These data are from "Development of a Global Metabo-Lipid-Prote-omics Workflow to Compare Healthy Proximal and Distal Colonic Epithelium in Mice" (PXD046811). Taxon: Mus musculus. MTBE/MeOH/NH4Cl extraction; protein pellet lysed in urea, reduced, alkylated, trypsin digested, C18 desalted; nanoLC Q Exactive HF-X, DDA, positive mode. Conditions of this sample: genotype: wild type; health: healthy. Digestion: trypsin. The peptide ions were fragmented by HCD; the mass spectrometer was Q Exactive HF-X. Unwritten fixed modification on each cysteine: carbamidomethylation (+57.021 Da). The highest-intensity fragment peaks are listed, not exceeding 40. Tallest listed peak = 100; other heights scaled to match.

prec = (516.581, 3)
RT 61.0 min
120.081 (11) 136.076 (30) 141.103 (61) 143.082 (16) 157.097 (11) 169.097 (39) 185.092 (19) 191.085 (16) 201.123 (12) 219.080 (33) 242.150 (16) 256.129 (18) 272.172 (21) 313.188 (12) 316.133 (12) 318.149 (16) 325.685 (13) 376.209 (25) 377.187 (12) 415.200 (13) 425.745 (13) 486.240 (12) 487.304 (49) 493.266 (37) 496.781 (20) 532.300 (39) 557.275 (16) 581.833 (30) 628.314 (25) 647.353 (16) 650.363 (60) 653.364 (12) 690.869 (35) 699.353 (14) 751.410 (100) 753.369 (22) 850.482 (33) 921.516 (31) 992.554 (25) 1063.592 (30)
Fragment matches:
136.076  imm Y
753.369  y6
377.187  y6++
201.123  a2
120.081  imm F
Putative peptide: DLEHNVSPGYNFR
Confidence: weak
Other possibilities: none in contention
Apparently also in the isolation window: APSMVAAAVTYSKPR, 3+, precursor 516.95. Ions: b2 169.097, b3 256.129, y2 272.172, b5 486.240, b6 557.275, b7 628.314, y5 650.363, b8 699.353, y6 751.410, y7 850.482, y8 921.516, y9 992.554, y10 1063.592